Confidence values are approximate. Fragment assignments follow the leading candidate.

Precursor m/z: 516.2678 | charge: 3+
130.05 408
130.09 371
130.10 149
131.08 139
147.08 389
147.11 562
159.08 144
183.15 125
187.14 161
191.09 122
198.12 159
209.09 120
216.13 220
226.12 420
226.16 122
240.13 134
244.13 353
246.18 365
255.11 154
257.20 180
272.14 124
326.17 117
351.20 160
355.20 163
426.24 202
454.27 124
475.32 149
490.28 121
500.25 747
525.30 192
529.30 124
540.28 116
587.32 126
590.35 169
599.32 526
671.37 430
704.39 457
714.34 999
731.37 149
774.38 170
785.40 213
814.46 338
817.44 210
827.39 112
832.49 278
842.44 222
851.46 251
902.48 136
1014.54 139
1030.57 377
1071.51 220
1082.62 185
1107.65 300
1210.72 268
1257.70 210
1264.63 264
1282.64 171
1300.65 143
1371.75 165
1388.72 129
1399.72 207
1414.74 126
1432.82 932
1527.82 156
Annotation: 147.08: y1 +Q; 671.37: y6; 1388.72: y12; 159.08: b2 +AS; 130.05: y1-17; 131.08: a2
Best hit: ASMDKTNKPEKAVQ (good)
Modified residues: none; Calculated monoisotopic mass: 1545.7821 Da; Matched intensity: 10%; Backbone bonds with an ion: 3 of 13; Taxon: Caenorhabditis elegans; Cleavage: one end was not made by the enzyme; Order not shown by the fragments: A1-S2, M3-K8, P9-V13

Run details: The biological material was derived from Caenorhabditis elegans. The sample: strain: syp-4::ha(ie29); gfp::cosa-1(meIs8); genotype: HA-tagged SYP-4, GFP-tagged COSA-1; material: meiotic nuclei from germline; time: young adult (48 hours after L1); medium: peptone-enriched nematode growth medium with E. coli OP50; treatment: bait: anti-HA antibody (SYP-4::HA); extract: anti-HA immunoprecipitation, in-gel digestion. Proteins were digested with chymotrypsin.